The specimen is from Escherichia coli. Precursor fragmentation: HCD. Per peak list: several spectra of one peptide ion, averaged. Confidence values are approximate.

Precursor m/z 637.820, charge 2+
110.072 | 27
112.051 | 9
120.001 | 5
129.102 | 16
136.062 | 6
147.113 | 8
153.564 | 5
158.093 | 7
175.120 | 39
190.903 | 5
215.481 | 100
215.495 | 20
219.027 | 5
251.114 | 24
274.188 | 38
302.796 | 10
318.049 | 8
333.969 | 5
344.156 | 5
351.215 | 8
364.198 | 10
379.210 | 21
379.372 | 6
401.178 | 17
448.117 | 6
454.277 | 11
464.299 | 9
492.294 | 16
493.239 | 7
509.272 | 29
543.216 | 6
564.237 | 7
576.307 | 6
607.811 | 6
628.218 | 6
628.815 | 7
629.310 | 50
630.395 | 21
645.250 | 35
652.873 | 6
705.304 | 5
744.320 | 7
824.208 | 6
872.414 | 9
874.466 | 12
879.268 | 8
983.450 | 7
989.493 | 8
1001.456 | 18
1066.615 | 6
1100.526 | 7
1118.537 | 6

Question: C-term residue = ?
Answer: The residue is arginine (R).

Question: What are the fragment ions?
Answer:
y1-NH3 158.093
y1 175.120
y2 274.188
b3 401.178
b5-NH3 628.218
precursor-H2O^2+ 628.815
precursor-NH3^2+ 629.310
y5 630.395
b5 645.250
b6 744.320
b7 872.414
y7 874.466
b8-H2O 983.450
y8 989.493
b8 1001.456
b9 1100.526
y9 1118.537

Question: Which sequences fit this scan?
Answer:
- REDEDVKEVR | very high, 99%

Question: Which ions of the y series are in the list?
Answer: y1, y2, y5, y7, y8 and y9.

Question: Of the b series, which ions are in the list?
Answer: b3, b5, b6, b7, b8 and b9.

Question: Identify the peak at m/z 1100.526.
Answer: Assignment for m/z 1100.526: b9, i.e. the first 9 residues (REDEDVKEV), charge 1+.